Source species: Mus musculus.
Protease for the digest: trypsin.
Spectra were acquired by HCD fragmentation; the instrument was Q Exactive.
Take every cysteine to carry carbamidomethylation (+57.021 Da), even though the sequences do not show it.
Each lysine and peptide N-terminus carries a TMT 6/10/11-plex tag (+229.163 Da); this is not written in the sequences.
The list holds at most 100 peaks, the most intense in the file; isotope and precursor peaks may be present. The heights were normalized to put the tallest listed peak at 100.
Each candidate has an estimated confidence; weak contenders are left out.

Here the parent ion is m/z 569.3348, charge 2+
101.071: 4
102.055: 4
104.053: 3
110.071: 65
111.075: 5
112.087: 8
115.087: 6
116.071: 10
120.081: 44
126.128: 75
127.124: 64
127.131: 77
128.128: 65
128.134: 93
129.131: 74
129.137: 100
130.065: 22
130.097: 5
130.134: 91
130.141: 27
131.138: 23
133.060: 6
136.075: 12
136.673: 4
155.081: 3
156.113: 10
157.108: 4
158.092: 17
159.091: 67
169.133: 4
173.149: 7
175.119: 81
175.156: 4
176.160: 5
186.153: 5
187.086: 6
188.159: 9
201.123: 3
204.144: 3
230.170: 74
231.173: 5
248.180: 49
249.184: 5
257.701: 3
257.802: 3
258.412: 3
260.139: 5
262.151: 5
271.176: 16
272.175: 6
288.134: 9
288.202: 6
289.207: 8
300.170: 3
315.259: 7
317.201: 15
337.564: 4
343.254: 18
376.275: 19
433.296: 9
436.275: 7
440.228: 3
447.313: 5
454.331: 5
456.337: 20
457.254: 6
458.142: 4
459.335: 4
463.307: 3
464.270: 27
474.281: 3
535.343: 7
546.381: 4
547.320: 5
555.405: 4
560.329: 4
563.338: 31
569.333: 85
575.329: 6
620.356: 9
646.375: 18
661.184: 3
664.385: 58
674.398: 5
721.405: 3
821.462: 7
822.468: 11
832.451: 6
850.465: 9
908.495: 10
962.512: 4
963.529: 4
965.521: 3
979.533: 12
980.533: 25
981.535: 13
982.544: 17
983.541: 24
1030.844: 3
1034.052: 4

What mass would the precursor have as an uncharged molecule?
1136.655 Da, obtained as 2 × (m/z − 1.00728).

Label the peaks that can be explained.
  112.087 immonium R-17
  120.081 immonium F
  126.128 reporter ion
  127.124 reporter ion
  127.131 reporter ion
  128.128 reporter ion
  128.134 reporter ion
  129.131 reporter ion
  129.137 reporter ion
  130.134 reporter ion
  130.141 reporter ion
  131.138 reporter ion
  157.108 y1-18
  158.092 y1-17
  159.091 immonium W
  175.119 y1
  201.123 internal-VT
  230.170 intact tag
  231.173 intact tag iso1
  260.139 internal-TW-28
  271.176 y2-17
  272.175 internal-WL-28
  288.134 internal-TW
  288.202 y2
  289.207 a1
  300.170 internal-WL
  317.201 b1
  436.275 a2
  457.254 y3-17
  464.270 b2
  474.281 y3
  535.343 a3
  560.329 prec-18^2
  563.338 b3
  569.333 prec^2
  575.329 y4
  646.375 b4-18
  664.385 b4
  674.398 y5
  821.462 y6
  822.468 a5
  832.451 b5-18
  850.465 b5

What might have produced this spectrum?
SFVTWLR [confident]

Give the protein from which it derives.
SEC24 homolog B, COPII coat complex component (Sec24b, Q80ZX0), residues 1195 to 1201.

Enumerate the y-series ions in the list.
y1, y2, y3, y4, y5 and y6.

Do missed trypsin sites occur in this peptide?
It has none.